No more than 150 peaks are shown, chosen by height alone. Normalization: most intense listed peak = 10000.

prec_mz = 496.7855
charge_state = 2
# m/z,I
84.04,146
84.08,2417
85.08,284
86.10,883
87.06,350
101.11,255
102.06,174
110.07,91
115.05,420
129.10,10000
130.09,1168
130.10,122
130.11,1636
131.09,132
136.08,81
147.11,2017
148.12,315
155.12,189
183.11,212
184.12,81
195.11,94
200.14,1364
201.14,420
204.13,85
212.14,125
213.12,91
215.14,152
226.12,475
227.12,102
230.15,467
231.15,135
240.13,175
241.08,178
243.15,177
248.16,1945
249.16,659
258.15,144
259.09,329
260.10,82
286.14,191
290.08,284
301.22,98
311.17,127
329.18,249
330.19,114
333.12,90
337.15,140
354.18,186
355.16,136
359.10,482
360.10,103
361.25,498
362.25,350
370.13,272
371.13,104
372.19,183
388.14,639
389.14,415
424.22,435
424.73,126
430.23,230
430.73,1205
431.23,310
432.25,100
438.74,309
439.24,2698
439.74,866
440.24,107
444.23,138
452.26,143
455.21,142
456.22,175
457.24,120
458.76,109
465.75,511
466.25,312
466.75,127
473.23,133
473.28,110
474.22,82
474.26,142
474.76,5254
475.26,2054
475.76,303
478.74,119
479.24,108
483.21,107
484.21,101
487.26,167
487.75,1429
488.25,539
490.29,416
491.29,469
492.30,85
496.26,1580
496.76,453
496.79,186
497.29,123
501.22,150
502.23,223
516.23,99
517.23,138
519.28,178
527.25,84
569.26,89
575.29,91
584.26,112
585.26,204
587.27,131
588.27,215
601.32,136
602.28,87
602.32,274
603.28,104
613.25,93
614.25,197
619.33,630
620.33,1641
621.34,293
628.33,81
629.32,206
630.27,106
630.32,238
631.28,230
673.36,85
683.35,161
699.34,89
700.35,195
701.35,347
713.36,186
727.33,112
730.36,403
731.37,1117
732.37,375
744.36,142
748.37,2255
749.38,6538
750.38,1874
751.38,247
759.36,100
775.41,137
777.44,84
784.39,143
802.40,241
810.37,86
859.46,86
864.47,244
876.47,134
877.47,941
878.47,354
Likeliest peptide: unassigned

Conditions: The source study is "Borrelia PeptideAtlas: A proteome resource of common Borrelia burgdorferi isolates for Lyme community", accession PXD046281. Taxon: Borreliella burgdorferi. Sample conditions: run type: fraction series; strain: B31-5A4; extract: total proteome, high pH reversed-phase fractionation; fraction: fraction 4. MS2 resolution: low (0.5 m/z tolerance).